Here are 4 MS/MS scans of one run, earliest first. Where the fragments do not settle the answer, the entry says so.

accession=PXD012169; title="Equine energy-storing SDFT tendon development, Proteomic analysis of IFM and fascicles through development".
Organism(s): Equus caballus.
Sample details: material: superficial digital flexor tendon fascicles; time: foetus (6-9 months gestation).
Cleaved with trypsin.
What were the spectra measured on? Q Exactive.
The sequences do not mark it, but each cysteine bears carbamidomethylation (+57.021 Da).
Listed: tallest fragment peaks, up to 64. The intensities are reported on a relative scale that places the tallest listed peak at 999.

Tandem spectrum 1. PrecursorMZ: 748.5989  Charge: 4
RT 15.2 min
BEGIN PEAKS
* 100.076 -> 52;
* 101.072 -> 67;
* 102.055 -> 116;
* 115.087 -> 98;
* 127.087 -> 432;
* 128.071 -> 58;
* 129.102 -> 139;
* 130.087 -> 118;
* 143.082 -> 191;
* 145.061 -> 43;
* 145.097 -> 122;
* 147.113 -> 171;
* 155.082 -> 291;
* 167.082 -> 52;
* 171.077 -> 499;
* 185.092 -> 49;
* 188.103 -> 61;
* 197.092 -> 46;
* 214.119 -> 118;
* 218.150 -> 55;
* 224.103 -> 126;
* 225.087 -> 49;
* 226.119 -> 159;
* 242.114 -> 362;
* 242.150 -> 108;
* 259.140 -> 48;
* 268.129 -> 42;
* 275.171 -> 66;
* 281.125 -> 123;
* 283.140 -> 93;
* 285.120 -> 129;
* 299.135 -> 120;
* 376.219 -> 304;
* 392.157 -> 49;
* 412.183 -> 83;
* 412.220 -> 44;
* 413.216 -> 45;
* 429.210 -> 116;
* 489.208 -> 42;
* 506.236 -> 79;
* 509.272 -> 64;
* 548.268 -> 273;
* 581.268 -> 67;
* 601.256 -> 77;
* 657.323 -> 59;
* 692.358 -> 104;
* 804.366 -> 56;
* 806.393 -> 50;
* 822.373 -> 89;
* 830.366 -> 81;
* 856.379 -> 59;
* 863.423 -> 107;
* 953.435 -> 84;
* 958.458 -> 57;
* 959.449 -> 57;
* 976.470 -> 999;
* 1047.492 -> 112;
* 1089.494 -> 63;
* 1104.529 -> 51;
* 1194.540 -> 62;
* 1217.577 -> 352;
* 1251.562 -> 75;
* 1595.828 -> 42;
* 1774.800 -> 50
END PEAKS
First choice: unidentified
Observed mass: 2990.366 Da

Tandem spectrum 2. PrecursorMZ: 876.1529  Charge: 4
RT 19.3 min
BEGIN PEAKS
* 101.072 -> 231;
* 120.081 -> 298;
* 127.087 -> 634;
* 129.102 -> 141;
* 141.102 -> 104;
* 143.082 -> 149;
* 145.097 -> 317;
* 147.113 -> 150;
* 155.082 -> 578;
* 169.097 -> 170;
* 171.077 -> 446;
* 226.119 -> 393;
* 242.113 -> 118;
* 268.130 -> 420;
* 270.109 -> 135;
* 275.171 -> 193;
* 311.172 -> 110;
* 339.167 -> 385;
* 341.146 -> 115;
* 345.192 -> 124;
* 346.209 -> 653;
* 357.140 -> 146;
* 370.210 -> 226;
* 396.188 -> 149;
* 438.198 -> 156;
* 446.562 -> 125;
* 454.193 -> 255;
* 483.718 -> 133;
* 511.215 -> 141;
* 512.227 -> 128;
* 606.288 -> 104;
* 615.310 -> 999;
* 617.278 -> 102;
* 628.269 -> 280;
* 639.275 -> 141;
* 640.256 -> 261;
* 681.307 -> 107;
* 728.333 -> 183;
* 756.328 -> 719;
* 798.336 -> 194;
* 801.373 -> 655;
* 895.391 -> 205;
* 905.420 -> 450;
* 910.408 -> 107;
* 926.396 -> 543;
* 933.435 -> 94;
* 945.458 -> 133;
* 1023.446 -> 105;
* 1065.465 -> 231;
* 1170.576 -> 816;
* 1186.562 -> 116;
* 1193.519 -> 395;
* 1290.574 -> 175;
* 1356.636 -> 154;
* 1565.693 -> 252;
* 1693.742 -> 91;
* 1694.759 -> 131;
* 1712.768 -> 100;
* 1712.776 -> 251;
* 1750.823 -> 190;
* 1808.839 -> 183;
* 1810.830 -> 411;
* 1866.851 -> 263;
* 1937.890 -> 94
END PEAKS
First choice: GAP(ox)GDRGEP(ox)GPP(ox)GPAGFAGPP(ox)GADGQP(ox)GAKGEPGDAGAK - 0.35
Observed mass: 3500.582 Da
Marked peaks:
147.113,y1
275.171,y3
346.209,y4
615.310,y7
801.373,y9
1170.576,y13
1808.839,y20
933.435,y21^2+
242.113,b3
756.328,b8
926.396,b10
1023.446,b11
512.227,b11^2+
1193.519,b13
1290.574,b14
681.307,b15^2+
1565.693,b17
1693.742,b19
129.102,y1-H2O
1694.759,y19-NH3
1065.465,b24-NH3^2+
101.072,a2
728.333,a8
127.087,internal GP-CO
141.102,internal PA-CO
143.082,internal P(ox)G-CO
155.082,internal GP
169.097,internal PA
171.077,internal P(ox)G
226.119,internal GPA
268.130,internal P(ox)GP
270.109,internal PGD
339.167,internal P(ox)GPA
341.146,internal GEPG
357.140,internal AP(ox)GD
370.210,internal P(ox)GAK
396.188,internal P(ox)GPAG
438.198,internal P(ox)GPP(ox)G
454.193,internal PP(ox)GAD
511.215,internal PP(ox)GADG
628.269,internal P(ox)GDRGE
120.081,imm(F)

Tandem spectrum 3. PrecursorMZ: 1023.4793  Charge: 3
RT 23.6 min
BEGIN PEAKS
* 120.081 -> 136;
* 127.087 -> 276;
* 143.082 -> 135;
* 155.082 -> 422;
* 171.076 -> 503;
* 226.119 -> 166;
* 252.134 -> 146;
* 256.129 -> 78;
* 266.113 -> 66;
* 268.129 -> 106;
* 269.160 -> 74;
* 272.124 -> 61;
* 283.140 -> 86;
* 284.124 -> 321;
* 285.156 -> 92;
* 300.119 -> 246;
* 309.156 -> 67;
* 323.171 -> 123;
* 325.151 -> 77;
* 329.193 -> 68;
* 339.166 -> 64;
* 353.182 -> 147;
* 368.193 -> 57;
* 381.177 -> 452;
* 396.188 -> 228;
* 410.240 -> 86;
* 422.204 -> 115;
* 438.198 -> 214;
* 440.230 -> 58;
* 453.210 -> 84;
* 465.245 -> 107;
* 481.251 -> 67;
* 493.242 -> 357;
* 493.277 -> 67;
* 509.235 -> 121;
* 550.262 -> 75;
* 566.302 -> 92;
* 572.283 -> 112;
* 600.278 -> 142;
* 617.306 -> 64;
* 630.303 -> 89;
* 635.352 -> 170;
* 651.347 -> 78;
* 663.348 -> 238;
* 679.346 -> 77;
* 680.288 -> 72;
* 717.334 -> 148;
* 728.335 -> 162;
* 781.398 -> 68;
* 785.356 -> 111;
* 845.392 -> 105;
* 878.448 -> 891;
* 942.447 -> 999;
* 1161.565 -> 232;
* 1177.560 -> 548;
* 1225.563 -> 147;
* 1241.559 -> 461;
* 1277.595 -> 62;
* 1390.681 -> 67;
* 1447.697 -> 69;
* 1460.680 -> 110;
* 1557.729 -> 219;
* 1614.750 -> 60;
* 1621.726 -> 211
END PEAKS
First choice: GLP(ox)GPPGAP(ox)GPQGFQGPPGEP(ox)GEPGASGPM(ox)GPR - 0.20; GLP(ox)GPPGAP(ox)GPQGFQGPPGEP(ox)GEPGASGP(ox)MGPR - 0.10
These differ only in where the modification sits.
Observed mass: 3067.416 Da
Marked peaks, assuming the first:
329.193,y3
630.303,y6
717.334,y7
845.392,y9
942.447,y10
1241.559,y13
1621.726,y17
663.348,b8
1390.681,b15
1447.697,b16
566.302,y6-CH4SO
781.398,y9-CH4SO
878.448,y10-CH4SO
1177.560,y13-CH4SO
1460.680,y16-CH4SO
1557.729,y17-CH4SO
1614.750,y18-CH4SO
323.171,b4-H2O
635.352,a8
226.119,internal PGA
252.134,internal GPP
266.113,internal PGE-H2O
268.129,internal P(ox)GP
283.140,internal GPQ
284.124,internal PGE
300.119,internal GEP(ox)
309.156,internal GPPG
339.166,internal PGAP(ox)
381.177,internal PPGE
396.188,internal P(ox)GPQ
422.204,internal P(ox)GPPG
453.210,internal P(ox)GPQG
493.242,internal P(ox)GPPGA
600.278,internal P(ox)GPQGF
120.081,imm(F)

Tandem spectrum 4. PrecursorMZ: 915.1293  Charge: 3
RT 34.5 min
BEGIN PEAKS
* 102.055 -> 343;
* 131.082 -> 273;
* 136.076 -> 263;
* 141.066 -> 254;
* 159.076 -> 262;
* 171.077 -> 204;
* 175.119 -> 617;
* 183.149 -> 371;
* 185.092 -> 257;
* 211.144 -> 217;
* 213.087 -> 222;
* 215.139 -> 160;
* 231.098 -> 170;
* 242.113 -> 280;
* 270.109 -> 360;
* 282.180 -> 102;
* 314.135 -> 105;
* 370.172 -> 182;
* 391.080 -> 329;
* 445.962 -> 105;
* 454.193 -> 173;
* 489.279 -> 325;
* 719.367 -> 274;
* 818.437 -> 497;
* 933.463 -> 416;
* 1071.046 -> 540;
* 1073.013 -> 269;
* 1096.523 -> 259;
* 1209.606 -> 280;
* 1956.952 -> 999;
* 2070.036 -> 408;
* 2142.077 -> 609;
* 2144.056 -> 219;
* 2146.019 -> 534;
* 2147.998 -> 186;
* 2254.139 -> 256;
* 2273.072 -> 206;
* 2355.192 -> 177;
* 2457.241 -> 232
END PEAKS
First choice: GTETTLALPIASDLELYDVTENSLR and a sodium ion in place of a proton (+21.982 Da), position not fixed by the fragments - 0.90
Source protein: Collagen alpha-1(XIV) chain (COL14A1, A0A9L0RD15) | Location: 436-460 | Observed mass: 2742.366 Da
Marked peaks:
175.119,y1
489.279,y4
719.367,y6
818.437,y7
933.463,y8
1096.523,y9
1209.606,y10
1956.952,y17
2070.036,y18
1071.046,y19^2+
2254.139,y20
2355.192,y21
159.076,b2
141.066,b2-H2O
270.109,b3-H2O
131.082,a2
183.149,internal LP-CO
211.144,internal LP
213.087,internal TE-H2O
215.139,internal TL
231.098,internal TE
282.180,internal ALP
102.055,imm(E)
136.076,imm(Y)